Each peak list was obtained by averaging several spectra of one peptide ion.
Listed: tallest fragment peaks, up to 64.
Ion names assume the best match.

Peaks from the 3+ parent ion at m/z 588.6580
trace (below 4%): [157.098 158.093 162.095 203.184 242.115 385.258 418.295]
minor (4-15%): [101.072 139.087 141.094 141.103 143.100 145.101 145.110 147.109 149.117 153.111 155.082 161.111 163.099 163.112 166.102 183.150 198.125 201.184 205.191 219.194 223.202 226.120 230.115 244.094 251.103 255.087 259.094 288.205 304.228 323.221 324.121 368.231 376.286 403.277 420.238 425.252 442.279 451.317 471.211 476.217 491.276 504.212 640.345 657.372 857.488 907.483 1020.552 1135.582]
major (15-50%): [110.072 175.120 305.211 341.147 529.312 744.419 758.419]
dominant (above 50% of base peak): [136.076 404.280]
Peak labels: 175.120 (y1+) | 288.205 (y2+) | 385.258 (y3+) | 442.279 (y4+) | 529.312 (y5+) | 657.372 (y6+) | 758.419 (y7+) | 857.488 (y8+) | 1020.552 (y9+) | 1135.582 (y10+) | 404.280 (b1+) | 744.419 (b4+) | 907.483 (b5+) | 158.093 (y1-NH3+) | 368.231 (y3-NH3+) | 425.252 (y4-NH3+) | 640.345 (y6-NH3+) | 420.238 (y8-H2O++) | 376.286 (a1+) | 155.082 (int. GP) | 198.125 (int. PQ-CO) | 226.120 (int. PQ) | 230.115 (int. TQ) | 242.115 (int. SGP) | 244.094 (int. QD) | 341.147 (int. PQD) | 504.212 (int. PQDY) | 101.072 (immonium Q) | 136.076 (immonium Y) | 305.211 (intact tag)
Rank 1: [+304.2054]-VPQDYVTQSGPLR
Probability: 99%
Next best: n/a
Mods: an iTRAQ 8-plex tag on the N-terminus
Formula: C71[13C]7H126N21[15N]O24
Protein: Uncharacterized protein YiaF (yiaF, P0ADK0)
Location: 100-112
Organism: Escherichia coli
Stretches of unproven order: P2-Q3

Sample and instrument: The analysed material came from Escherichia coli. For these spectra the fragmentation method was HCD.